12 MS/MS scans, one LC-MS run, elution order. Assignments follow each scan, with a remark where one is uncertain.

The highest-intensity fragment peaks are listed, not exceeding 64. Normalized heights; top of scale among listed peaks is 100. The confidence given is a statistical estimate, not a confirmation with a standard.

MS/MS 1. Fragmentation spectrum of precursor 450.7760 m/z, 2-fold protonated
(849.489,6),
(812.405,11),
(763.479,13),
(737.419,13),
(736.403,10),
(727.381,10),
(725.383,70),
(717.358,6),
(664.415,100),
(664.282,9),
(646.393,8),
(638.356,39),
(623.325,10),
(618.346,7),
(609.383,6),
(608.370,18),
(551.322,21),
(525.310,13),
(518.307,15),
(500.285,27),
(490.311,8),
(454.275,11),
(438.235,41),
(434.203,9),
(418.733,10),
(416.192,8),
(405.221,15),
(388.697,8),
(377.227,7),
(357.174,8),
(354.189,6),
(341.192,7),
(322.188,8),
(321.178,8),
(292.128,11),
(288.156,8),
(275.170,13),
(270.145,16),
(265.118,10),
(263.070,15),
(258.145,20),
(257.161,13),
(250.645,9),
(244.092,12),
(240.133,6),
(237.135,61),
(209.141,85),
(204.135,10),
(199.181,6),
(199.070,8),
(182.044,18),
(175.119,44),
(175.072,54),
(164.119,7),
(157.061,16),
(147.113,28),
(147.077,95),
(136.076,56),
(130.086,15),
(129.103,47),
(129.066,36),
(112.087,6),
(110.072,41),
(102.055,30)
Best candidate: HVPLGHLK (98%)
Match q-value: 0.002
Measured neutral mass: 899.537 Da
Fragment assignments:
mz,ion
147.113,y1
454.275,y4
664.415,y6
763.479,y7
237.135,b2
321.178,b6++
129.103,y1-H2O
130.086,y1-NH3
209.141,a2
405.221,internal-PLGH
518.307,internal-PLGHL
110.072,Imm-H

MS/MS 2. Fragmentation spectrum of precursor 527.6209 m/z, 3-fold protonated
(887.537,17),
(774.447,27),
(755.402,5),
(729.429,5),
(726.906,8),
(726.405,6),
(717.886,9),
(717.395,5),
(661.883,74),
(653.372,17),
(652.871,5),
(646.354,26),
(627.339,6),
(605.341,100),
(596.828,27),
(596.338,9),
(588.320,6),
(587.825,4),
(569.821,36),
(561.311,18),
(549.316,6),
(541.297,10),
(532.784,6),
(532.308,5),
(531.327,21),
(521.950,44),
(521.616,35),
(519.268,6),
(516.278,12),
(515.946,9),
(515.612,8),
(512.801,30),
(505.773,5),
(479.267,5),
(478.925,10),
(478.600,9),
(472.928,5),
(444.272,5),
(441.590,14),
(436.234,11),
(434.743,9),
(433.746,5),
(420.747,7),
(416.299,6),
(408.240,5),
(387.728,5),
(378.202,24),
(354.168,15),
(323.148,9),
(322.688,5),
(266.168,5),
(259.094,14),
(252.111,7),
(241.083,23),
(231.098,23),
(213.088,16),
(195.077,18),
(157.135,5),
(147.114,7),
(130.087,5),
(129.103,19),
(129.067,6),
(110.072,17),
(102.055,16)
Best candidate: EELANHLKDDR(+14.02)VK (70%); else EELANHLKDD(+14.02)RVK (15%)
The site of the modification is ambiguous.
Measured neutral mass: 1579.841 Da
Fragment assignments under the best match:
mz,ion
147.114,y1
416.299,y3
531.327,y4
266.168,y4++
646.354,y5
774.447,y6
387.728,y6++
887.537,y7
444.272,y7++
512.801,y8++
569.821,y9++
605.341,y10++
661.883,y11++
441.590,y11+++
726.405,y12++
259.094,b2
129.103,y1-H2O
130.087,y1-NH3
561.311,y9-NH3++
596.338,y10-H2O++
596.828,y10-NH3++
652.871,y11-H2O++
653.372,y11-NH3++
717.395,y12-H2O++
717.886,y12-NH3++
241.083,b2-H2O
354.168,b3-H2O
102.055,a1
231.098,a2
521.616,precursor-H2O+++
521.950,precursor-NH3+++
252.111,internal-NH
323.148,internal-ANH
436.234,internal-LANH
110.072,Imm-H
726.906,y12++ M+1

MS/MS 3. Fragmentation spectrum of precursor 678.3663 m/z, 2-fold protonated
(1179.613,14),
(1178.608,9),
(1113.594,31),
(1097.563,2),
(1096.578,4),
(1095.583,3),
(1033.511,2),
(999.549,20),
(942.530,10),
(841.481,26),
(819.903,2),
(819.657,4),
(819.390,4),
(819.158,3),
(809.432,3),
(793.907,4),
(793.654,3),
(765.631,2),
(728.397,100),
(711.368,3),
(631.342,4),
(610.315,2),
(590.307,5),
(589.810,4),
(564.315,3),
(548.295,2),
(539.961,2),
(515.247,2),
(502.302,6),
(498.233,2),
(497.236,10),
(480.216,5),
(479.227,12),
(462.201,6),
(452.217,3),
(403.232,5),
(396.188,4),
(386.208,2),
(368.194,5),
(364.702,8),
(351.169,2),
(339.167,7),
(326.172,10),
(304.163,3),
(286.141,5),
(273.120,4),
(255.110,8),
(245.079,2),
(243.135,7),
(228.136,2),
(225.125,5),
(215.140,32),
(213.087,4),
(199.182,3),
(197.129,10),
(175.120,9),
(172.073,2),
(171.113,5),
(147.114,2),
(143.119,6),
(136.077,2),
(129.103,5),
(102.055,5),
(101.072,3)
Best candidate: no confident match
Measured neutral mass: 1354.718 Da

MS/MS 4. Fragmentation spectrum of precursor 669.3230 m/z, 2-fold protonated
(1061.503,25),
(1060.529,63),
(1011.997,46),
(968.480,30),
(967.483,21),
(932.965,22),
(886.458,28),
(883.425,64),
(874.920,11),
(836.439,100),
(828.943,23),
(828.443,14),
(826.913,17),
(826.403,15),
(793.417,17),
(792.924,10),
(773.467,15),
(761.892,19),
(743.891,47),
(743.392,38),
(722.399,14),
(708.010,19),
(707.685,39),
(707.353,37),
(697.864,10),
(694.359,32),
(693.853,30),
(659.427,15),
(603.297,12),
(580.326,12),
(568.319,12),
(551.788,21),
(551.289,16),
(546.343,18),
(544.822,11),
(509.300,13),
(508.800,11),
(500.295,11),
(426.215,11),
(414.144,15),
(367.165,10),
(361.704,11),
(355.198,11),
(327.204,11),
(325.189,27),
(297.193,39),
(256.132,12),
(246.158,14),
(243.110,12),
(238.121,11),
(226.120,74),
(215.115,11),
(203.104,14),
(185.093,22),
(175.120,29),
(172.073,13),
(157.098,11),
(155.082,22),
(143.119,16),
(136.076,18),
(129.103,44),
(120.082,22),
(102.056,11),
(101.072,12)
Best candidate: GGGAQMPGFMGISK (60%)
Measured neutral mass: 1336.631 Da
Fragment assignments:
mz,ion
836.439,y8
967.483,y9
172.073,b3
243.110,b4
129.103,y1-H2O
603.297,y12-H2O++
215.115,a4
101.072,Imm-Q
120.082,Imm-F

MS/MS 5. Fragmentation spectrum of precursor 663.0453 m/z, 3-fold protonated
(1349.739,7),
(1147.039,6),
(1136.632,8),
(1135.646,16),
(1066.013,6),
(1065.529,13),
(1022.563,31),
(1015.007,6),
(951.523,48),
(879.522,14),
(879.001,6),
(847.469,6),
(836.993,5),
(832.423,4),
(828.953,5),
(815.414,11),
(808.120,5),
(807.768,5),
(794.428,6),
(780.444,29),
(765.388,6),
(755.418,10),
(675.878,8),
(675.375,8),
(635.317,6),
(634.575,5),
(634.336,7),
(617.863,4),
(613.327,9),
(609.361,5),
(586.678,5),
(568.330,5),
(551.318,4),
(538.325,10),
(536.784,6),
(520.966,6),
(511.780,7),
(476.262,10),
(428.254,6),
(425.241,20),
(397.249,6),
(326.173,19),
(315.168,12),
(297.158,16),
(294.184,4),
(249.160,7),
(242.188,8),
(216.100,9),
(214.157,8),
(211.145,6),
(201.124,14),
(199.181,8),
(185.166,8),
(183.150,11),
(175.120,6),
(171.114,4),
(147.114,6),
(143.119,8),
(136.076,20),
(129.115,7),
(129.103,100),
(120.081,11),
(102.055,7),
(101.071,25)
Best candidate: VSQLPIDVIAPSHGVIWR (90%)
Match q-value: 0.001
Measured neutral mass: 1986.114 Da
Fragment assignments:
mz,ion
175.120,y1
951.523,y8
476.262,y8++
1022.563,y9
511.780,y9++
1135.646,y10
568.330,y10++
617.863,y11++
1349.739,y12
675.375,y12++
780.444,y14++
836.993,y15++
315.168,b3
428.254,b4
297.158,b3-H2O
326.173,internal-PID
425.241,internal-PIDV
538.325,internal-PIDVI
609.361,internal-PIDVIA
101.071,Imm-Q
129.115,Imm-R
675.878,y12++ M+1

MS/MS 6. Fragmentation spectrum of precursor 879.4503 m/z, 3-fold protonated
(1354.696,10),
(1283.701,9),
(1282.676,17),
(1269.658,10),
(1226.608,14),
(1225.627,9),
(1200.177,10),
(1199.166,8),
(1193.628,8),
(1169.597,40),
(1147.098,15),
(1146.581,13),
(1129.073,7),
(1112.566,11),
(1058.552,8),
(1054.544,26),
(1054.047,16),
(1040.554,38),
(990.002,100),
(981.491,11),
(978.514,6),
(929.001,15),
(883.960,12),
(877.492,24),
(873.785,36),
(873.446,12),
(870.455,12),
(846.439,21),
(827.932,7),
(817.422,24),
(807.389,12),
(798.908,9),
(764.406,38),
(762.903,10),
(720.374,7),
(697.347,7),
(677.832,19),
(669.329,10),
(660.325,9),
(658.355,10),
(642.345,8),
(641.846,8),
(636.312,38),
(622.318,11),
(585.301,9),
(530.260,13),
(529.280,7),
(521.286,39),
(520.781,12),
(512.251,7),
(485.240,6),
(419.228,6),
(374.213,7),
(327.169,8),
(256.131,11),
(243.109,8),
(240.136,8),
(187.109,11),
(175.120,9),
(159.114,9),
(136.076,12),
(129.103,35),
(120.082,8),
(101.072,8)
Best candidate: no reliable match
Measured neutral mass: 2635.329 Da

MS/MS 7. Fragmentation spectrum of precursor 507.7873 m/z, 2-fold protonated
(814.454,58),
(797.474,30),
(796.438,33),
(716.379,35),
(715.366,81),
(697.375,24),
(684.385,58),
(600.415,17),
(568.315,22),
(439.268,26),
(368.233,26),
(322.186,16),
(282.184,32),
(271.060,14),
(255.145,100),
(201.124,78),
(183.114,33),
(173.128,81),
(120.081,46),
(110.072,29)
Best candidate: VTVFEALHV (99%)
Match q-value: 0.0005
Measured neutral mass: 1013.560 Da
Fragment assignments:
mz,ion
255.145,y2
368.233,y3
439.268,y4
568.315,y5
715.366,y6
814.454,y7
201.124,b2
697.375,y6-H2O
796.438,y7-H2O
183.114,b2-H2O
282.184,b3-H2O
173.128,a2
110.072,Imm-H
120.081,Imm-F

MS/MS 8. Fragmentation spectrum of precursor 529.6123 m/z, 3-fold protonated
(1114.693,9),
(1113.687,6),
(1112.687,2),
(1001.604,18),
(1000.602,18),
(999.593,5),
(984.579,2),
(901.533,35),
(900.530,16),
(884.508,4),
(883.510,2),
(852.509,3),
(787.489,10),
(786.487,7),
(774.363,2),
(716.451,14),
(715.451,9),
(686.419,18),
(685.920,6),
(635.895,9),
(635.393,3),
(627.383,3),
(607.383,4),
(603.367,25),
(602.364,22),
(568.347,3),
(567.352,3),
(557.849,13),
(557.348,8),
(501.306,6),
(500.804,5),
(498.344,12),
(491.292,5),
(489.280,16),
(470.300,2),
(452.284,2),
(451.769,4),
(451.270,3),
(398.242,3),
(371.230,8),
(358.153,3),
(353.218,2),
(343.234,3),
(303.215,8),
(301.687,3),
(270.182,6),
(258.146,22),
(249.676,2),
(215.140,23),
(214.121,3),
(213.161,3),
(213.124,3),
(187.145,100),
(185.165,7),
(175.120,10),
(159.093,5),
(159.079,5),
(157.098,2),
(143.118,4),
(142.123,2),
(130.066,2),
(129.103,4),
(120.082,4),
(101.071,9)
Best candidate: GHYPTFAWEPLLR (70%)
Measured neutral mass: 1585.815 Da
Fragment assignments:
mz,ion
175.120,y1
498.344,y4
249.676,y4++
627.383,y5
884.508,y7
358.153,b3
774.363,b7
120.082,Imm-F
159.093,Imm-W

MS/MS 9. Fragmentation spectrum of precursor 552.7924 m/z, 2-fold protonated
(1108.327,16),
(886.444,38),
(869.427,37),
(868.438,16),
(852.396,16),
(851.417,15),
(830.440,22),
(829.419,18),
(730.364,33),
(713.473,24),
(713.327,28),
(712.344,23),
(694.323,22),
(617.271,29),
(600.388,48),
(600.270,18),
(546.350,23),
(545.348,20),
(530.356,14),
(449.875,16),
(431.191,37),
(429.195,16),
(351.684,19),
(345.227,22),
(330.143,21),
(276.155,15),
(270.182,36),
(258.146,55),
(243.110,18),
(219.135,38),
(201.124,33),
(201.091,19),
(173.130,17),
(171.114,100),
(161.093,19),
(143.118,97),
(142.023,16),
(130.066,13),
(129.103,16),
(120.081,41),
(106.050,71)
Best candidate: TSNQWLVGLS (99%)
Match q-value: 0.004
Measured neutral mass: 1103.570 Da
Fragment assignments:
mz,ion
106.050,y1
219.135,y2
276.155,y3
431.191,b4
617.271,b5
730.364,b6
829.419,b7
886.444,b8
201.124,y2-H2O
258.146,y3-H2O
712.344,b6-H2O
713.327,b6-NH3
868.438,b8-H2O
869.427,b8-NH3
161.093,a2
143.118,internal-GL-CO
171.114,internal-GL
243.110,internal-NQ
270.182,internal-LVG
330.143,internal-SNQ

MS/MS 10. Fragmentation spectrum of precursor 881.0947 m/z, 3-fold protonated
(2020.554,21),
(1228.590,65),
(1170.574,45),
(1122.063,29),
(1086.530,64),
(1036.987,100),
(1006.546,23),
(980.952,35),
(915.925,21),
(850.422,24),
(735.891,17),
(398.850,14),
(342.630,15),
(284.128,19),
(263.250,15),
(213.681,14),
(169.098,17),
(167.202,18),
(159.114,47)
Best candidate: SVDPAVLEMIDVAQEQGVITAFDR and a potassium ion in place of a proton (+37.956 Da), position not fixed by the fragments (40%)
Measured neutral mass: 2640.262 Da
Fragment assignments:
mz,ion
1006.546,y9
850.422,y15++
915.925,y16++
1036.987,y18++
1086.530,y19++
1122.063,y20++
1170.574,b11
169.098,b2-H2O
284.128,b3-H2O
159.114,a2

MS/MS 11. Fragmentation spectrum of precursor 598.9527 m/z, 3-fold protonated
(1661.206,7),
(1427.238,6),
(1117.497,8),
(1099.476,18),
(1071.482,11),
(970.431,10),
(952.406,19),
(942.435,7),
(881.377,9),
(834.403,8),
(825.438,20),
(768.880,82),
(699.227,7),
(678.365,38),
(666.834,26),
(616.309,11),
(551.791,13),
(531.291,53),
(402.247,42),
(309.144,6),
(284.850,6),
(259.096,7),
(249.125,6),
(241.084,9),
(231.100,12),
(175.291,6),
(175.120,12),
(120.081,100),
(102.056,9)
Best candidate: EEGFTEIAAFFEGVAR + a sodium ion in place of a proton (+21.982 Da) (site open) (90%)
Measured neutral mass: 1793.836 Da
Fragment assignments:
mz,ion
175.120,y1
402.247,y4
531.291,y5
678.365,y6
825.438,y7
616.309,y11++
666.834,y12++
768.880,y14++
259.096,b2
970.431,b9
1117.497,b10
241.084,b2-H2O
881.377,b8-H2O
952.406,b9-H2O
1099.476,b10-H2O
102.056,a1
231.100,a2
249.125,internal-FT
120.081,Imm-F

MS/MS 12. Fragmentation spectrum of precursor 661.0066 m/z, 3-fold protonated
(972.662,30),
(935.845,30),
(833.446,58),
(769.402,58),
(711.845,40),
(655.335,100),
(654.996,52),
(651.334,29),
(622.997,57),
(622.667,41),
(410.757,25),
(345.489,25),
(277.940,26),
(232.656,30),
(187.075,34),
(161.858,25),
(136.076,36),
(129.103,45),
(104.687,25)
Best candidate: none found
Measured neutral mass: 1979.998 Da

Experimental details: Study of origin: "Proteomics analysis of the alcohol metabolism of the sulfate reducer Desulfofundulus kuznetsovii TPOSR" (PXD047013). Species sampled: Desulfofundulus sp. TPOSR. Recorded for this sample: strain: TPOSR (DSM 110707); genome: GCF_011393055.1; material: cells; treatment: lactate (20 mM) as electron donor; time: mid-exponential phase. The peptides result from digestion with trypsin. Fragmentation by HCD; spectra measured on Orbitrap Exploris 480.